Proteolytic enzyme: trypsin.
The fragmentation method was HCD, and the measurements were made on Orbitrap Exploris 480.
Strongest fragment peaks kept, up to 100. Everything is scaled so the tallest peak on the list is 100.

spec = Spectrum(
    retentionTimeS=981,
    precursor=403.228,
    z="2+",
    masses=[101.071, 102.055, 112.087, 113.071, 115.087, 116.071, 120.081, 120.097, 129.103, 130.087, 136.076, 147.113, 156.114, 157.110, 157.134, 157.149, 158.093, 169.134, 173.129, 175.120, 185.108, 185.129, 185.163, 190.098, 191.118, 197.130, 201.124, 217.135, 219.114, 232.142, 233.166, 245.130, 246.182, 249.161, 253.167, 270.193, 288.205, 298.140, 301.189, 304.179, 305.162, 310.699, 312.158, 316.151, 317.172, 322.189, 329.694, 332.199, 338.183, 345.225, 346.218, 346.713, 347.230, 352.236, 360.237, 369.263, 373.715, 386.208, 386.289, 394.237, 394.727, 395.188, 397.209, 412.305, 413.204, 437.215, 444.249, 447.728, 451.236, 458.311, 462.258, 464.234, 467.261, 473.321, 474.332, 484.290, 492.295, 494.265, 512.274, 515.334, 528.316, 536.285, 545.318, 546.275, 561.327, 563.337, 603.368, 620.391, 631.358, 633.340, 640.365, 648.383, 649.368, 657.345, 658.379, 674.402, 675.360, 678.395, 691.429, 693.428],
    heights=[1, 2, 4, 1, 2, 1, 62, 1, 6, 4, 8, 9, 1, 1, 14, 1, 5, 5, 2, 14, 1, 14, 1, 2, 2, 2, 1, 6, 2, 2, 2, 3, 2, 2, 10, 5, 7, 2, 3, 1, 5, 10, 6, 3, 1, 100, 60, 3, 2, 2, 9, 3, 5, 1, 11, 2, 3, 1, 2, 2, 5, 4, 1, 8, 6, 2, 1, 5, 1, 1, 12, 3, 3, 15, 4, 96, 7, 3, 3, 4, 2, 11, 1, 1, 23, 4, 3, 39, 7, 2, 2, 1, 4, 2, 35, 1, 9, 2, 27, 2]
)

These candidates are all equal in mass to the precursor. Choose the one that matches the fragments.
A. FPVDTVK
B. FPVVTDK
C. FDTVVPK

Option: A; peptide: FPVDTVK. How many b and y ions match? 8 for A, 6 for B and 3 for C.

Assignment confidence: 0.99
Peaks accounted for:
y1: 147.113
y2: 246.182
y3: 347.230
y4: 462.258
y5: 561.327
y6: 658.379
y6(2+): 329.694
b2: 245.130
y1-H2O: 129.103
y1-NH3: 130.087
y4-H2O: 444.249
y6-H2O: 640.365
a2: 217.135
VDT-H2O internal: 298.140
PVD internal: 312.158
VDT internal: 316.151
PVDT internal: 413.204
PVDTV internal: 512.274
F immonium: 120.081